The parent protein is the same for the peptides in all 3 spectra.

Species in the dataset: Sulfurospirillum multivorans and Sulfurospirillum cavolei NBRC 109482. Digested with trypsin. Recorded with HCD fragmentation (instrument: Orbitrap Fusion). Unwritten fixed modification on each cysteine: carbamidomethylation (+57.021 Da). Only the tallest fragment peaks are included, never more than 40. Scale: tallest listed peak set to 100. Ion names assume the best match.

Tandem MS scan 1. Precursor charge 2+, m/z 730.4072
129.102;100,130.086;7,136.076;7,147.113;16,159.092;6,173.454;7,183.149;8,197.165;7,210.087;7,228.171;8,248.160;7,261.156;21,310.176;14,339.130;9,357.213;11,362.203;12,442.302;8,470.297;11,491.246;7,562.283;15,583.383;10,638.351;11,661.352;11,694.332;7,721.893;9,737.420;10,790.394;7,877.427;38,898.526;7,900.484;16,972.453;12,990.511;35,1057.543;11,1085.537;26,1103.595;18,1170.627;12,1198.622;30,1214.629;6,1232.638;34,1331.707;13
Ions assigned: 147.113 y1+, 248.160 y2+, 362.203 y3+, 491.246 y4+, 562.283 y5+, 661.352 y6+, 790.394 y7+, 877.427 y8+, 990.511 y9+, 1103.595 y10+, 1232.638 y11+, 1331.707 y12+, 228.171 b2+, 357.213 b3+, 470.297 b4+, 583.383 b5+, 898.526 b8+, 129.102 y1-H2O+, 130.086 y1-NH3+, 1214.629 y11-H2O+, 442.302 a4+, 721.893 parent-NH3++
First choice: KVEILSEVAENTK
Probability: 99%
Alternatives: none

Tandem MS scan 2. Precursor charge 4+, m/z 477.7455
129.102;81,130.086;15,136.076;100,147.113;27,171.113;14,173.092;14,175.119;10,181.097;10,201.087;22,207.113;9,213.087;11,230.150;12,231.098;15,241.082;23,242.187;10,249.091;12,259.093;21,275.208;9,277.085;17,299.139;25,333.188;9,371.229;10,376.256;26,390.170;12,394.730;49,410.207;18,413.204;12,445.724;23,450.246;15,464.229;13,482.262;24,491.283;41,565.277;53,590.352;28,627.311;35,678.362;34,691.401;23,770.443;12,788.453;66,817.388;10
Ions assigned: 147.113 y1+, 275.208 y2+, 376.256 y3+, 491.283 y4+, 590.352 y5+, 691.401 y6+, 788.453 y7+, 394.730 y7++, 242.187 b2+, 371.229 b3+, 817.388 b14++, 129.102 y1-H2O+, 130.086 y1-NH3+, 770.443 y7-H2O+, 450.246 y8-H2O++, 173.092 int AE-CO, 201.087 int AE, 230.150 int TK, 231.098 int EE-CO, 241.082 int EE-H2O, 259.093 int EE, 413.204 int PTVD, 136.076 Imm-Y
First choice: IKEYQAEEEPTVDTKK
Probability: 99%
Alternatives: none

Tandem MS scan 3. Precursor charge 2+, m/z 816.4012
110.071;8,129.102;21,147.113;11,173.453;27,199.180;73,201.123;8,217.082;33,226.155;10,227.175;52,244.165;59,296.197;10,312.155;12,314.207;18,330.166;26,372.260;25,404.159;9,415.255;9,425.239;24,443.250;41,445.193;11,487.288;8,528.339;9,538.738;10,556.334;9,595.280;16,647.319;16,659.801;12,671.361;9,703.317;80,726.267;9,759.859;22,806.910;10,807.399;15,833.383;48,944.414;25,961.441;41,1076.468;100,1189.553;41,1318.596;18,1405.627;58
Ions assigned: 147.113 y1+, 244.165 y2+, 372.260 y3+, 487.288 y4+, 647.319 y5+, 833.383 y7+, 961.441 y8+, 1076.468 y9+, 538.738 y9++, 1189.553 y10+, 595.280 y10++, 1318.596 y11+, 659.801 y11++, 1405.627 y12+, 703.317 y12++, 759.859 y13++, 227.175 b2+, 314.207 b3+, 443.250 b4+, 556.334 b5+, 671.361 b6+, 129.102 y1-H2O+, 226.155 y2-H2O+, 944.414 y8-NH3+, 296.197 b3-H2O+, 425.239 b4-H2O+, 199.180 a2+, 415.255 a4+, 528.339 a5+, 807.399 parent-H2O++, 201.123 int LS, 217.082 int SE, 312.155 int LSE-H2O, 330.166 int LSE, 404.159 int CDK, 445.193 int SEID
First choice: LLSEIDQGECDKPK
Probability: 99%
Alternatives: none

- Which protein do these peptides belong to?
  Cell division protein FtsK (ftsK, A0AA86DY68, Sulfurospirillum multivorans).

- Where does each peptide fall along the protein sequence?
  IKEYQAEEEPTVDTKK (133-148), KVEILSEVAENTK (199-211), LLSEIDQGECDKPK (212-225).

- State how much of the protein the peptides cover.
  Coverage 6% (43/692 residues).